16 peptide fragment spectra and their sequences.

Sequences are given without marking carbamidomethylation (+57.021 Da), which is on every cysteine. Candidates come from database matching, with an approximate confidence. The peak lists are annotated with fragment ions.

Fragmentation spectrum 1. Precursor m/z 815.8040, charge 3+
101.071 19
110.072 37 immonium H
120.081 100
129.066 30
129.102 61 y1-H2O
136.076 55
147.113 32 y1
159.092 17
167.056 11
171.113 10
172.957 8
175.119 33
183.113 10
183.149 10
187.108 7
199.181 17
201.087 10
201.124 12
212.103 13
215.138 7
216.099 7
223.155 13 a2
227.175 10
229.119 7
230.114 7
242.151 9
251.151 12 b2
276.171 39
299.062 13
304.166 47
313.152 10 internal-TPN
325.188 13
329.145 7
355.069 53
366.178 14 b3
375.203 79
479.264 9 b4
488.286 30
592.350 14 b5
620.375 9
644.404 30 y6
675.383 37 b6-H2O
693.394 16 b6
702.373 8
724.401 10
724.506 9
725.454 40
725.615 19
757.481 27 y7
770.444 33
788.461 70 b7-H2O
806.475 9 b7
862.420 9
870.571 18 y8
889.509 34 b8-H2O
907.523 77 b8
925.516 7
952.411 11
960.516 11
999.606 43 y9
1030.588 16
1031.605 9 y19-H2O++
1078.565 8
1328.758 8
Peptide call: HIDLLTLTPNTNLELLAAEIIK - 0.99

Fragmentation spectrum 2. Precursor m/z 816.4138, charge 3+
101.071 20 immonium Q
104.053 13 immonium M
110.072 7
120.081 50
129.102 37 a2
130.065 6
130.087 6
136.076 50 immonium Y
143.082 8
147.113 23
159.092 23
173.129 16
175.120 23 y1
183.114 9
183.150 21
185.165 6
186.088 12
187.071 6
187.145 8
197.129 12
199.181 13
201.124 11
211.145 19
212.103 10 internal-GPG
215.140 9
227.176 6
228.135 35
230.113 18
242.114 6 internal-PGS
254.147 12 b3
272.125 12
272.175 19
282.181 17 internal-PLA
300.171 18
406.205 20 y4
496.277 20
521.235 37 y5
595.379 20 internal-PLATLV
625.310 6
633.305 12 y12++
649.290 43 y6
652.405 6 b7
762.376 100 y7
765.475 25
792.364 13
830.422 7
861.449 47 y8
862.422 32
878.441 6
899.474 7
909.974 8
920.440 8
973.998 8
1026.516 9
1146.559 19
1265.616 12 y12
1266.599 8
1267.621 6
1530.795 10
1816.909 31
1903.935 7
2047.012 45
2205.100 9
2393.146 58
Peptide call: GVPLATLVMNEGPGSYVLQDSSGR - 0.90

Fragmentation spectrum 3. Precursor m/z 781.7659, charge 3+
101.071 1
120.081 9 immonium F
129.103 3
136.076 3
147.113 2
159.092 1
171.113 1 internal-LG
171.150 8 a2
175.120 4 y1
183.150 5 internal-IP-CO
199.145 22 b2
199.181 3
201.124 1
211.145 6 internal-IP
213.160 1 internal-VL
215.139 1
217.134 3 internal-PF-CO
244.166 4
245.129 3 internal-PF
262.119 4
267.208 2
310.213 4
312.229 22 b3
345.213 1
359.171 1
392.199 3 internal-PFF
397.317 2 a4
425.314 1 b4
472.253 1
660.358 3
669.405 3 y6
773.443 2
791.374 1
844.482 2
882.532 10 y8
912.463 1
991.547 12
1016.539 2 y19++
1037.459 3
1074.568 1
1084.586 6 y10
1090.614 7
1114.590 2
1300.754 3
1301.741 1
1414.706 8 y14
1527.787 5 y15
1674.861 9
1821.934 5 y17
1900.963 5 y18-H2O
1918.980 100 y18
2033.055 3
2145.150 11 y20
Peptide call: VVLIPFFLGSADSDGRPLGNIR - 0.90

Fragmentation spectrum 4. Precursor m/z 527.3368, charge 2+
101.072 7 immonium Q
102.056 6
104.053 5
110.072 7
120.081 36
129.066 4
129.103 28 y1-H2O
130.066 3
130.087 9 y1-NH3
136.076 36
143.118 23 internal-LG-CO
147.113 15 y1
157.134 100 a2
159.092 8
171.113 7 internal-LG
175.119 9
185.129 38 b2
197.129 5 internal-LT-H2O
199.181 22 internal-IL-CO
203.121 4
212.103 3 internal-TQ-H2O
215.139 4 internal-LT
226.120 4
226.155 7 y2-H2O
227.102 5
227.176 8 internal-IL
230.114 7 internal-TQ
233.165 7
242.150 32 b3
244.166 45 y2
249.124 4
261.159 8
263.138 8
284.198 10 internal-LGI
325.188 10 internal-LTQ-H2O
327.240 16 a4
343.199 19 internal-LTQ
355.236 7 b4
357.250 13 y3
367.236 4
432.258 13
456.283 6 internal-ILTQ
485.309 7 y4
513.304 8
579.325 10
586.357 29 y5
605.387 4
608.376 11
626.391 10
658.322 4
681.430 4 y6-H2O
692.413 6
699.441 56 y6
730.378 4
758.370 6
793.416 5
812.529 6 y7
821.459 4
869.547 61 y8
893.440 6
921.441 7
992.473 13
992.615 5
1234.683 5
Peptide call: ALGILTQLPK - 0.99

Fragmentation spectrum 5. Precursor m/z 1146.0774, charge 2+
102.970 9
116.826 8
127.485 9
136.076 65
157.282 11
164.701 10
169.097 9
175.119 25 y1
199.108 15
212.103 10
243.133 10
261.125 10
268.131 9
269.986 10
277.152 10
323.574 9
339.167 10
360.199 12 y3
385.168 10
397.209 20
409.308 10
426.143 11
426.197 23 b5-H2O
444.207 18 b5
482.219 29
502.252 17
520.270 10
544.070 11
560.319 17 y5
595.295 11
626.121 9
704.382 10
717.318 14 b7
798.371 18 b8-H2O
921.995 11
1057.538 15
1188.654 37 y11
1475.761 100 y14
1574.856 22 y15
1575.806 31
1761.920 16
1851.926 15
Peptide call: SPSTASWVSAESLDSIISLANR - 0.90

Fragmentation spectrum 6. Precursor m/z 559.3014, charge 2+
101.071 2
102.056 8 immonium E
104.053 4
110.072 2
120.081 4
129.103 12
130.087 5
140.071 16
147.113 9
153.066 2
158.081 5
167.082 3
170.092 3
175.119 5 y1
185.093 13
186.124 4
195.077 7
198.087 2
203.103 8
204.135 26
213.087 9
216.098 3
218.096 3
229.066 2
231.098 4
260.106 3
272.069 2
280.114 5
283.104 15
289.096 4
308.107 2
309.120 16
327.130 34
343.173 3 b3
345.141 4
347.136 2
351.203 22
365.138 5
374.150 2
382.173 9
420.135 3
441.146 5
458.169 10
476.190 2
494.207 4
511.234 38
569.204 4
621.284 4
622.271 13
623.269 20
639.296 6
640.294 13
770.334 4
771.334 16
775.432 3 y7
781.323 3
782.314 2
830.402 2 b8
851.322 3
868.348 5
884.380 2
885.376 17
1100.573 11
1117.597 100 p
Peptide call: RADESLSALR - 0.90

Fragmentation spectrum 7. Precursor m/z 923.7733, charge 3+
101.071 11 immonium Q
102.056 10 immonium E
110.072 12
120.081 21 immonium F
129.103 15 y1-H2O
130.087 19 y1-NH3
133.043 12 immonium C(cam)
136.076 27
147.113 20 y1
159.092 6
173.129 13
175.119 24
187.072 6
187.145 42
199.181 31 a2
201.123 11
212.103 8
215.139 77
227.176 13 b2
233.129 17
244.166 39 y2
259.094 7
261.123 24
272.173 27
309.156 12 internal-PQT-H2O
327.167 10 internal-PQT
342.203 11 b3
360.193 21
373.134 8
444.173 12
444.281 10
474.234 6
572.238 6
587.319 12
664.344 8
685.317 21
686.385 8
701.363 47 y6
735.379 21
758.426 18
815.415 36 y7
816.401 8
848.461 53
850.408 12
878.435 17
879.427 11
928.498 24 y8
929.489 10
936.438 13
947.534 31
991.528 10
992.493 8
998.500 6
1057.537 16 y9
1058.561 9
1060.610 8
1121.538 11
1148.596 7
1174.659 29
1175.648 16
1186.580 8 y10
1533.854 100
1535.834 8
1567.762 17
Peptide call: IIDFSFNSICSIDAEEINPQTMPK - 0.90

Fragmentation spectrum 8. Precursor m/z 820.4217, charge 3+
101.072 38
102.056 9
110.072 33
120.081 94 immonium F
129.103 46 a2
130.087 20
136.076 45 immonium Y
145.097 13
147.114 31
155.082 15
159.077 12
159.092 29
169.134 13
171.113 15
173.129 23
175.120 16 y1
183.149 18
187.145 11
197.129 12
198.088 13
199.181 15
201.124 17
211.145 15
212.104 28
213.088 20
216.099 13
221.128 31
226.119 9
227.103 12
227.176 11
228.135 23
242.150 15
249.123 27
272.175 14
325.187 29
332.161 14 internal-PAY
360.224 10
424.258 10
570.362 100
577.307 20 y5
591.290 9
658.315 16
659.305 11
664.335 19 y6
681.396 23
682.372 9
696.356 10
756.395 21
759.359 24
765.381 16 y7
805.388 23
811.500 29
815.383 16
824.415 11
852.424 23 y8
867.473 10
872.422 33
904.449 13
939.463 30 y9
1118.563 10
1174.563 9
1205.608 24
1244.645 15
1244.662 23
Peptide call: GVPDLPAYVPSPVDLSSTSPFGTR - 0.90

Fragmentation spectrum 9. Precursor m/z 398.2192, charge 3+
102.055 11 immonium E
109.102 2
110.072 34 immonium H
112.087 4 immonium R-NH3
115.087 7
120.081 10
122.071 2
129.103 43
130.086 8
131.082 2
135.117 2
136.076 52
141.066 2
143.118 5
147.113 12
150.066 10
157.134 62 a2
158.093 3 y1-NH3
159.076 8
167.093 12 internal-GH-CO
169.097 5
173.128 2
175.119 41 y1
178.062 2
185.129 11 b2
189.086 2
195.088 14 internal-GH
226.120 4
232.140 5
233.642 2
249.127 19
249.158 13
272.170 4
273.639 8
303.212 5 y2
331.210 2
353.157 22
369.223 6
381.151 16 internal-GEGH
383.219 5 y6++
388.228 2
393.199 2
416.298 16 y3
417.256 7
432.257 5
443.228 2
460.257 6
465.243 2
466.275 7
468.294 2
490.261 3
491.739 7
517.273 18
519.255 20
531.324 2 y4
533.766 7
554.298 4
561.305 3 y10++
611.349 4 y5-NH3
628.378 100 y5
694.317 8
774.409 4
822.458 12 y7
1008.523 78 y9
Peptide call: ALGEGHPDLKR - 0.99

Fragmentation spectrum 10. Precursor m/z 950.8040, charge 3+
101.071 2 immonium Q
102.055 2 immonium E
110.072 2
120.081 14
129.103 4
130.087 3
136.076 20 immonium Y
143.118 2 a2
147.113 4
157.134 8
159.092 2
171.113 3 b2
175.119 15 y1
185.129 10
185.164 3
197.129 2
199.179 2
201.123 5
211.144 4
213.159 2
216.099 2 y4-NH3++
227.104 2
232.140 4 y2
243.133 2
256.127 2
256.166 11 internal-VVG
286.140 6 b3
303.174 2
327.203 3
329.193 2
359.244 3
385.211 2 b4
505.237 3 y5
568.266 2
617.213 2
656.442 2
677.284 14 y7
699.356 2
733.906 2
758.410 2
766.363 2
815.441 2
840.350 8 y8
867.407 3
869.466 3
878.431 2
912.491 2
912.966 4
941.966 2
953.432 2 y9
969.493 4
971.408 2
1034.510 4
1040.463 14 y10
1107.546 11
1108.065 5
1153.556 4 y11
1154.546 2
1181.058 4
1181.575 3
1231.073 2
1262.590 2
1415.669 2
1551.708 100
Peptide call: VADVVGGKLDQIEQNMLSLYGDGTDGR - 0.90

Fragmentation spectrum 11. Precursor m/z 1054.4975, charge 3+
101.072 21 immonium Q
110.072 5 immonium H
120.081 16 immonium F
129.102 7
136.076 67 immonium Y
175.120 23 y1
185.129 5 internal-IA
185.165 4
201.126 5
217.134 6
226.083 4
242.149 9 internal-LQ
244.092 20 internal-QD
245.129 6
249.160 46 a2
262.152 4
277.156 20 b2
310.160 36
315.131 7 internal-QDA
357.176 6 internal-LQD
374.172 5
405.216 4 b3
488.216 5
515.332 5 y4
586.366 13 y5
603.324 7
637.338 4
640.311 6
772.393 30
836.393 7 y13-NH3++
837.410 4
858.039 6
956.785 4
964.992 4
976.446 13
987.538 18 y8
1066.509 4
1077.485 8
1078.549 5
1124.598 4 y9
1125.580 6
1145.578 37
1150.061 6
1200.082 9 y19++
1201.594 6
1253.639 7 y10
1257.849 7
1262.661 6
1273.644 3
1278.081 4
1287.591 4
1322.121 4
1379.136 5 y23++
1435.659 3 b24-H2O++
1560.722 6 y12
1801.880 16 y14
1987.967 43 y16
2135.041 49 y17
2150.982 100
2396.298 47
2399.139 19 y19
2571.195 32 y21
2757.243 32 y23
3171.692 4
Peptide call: YLQDAGDTYFSVLQCFEHCQIALQVR - 0.99

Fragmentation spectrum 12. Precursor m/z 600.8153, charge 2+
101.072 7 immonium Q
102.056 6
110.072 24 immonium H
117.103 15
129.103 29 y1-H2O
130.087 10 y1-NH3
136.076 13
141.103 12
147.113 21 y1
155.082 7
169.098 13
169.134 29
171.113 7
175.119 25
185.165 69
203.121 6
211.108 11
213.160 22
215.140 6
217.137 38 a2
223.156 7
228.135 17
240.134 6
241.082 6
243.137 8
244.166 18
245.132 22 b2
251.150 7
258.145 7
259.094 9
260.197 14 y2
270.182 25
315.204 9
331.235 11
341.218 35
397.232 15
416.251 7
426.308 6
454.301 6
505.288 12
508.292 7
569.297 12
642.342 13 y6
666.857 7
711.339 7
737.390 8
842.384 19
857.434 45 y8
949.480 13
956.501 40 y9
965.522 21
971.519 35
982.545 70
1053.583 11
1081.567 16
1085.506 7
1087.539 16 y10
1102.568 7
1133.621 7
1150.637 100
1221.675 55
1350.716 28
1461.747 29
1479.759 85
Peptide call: IMVSQHMGGLK - 0.99

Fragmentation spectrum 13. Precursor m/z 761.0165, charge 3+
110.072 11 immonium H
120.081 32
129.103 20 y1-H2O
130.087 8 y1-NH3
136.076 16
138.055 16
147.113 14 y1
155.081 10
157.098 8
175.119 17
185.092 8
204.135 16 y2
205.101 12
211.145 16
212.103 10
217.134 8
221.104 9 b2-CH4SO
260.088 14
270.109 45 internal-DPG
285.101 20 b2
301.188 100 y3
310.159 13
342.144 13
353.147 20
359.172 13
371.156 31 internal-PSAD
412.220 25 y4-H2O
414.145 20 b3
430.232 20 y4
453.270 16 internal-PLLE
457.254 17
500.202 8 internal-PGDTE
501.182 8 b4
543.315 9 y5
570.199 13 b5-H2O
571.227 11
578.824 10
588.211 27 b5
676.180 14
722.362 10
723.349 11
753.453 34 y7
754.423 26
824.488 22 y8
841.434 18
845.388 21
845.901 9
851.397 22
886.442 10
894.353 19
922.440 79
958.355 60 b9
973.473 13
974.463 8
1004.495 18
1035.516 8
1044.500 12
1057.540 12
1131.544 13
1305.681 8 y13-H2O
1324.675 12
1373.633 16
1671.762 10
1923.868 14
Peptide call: M[Oxidation]HESSPSADPGDTEAPLLEPGK - 0.98

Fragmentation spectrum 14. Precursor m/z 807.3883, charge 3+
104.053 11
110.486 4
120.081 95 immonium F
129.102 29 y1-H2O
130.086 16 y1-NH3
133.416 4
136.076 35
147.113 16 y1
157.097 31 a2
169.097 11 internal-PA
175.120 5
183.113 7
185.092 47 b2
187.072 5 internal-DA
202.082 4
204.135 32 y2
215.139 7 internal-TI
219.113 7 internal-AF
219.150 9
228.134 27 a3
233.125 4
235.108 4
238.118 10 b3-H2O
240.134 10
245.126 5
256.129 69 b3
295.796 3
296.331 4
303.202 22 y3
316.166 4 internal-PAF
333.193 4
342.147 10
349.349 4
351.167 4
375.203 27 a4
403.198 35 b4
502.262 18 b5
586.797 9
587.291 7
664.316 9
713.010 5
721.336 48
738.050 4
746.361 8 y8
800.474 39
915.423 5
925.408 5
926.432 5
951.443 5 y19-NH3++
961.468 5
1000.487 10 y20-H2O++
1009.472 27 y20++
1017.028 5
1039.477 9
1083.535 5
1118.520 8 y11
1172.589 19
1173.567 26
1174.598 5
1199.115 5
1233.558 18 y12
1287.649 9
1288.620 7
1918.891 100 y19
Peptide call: SPAFVGTIEDAVDDEKDGEAAVGK - 0.90

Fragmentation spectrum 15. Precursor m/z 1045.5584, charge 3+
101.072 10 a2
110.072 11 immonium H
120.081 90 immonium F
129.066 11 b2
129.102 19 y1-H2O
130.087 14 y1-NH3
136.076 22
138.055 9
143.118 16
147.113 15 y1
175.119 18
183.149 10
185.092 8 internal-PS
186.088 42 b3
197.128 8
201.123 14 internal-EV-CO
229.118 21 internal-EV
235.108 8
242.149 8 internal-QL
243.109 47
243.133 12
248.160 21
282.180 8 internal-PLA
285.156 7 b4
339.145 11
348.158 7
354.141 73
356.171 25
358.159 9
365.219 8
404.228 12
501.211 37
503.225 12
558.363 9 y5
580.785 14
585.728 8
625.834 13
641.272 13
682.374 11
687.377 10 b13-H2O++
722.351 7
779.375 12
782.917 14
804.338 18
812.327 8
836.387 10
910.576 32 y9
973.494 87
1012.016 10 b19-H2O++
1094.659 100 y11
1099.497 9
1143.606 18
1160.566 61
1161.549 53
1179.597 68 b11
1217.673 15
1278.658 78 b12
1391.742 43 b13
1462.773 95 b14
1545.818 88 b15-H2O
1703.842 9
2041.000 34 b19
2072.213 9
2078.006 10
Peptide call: GAGVFDPLRHEVLATFTNDPSPLAAQLGIK - 0.90

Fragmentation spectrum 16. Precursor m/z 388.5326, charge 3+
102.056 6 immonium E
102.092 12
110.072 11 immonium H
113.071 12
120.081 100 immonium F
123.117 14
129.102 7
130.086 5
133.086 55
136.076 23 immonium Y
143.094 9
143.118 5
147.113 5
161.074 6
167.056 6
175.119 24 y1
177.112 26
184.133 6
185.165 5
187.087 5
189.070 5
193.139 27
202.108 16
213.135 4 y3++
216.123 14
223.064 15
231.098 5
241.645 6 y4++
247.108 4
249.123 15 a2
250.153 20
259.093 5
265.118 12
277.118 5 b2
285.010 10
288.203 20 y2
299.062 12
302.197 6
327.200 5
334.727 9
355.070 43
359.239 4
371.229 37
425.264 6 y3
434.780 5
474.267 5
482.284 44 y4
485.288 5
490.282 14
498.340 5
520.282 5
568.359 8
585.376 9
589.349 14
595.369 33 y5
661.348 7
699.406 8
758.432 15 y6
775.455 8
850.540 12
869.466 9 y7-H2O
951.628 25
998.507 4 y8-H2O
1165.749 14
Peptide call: FEEYLGHLR - 0.99

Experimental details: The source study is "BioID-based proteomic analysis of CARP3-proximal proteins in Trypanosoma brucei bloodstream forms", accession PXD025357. The origin of the sample is Trypanosoma brucei. Enzyme used for proteolysis: trypsin. What were the spectra measured on? Q Exactive. Processing: isotope clusters collapsed and converted to charge 1; other peaks left as measured.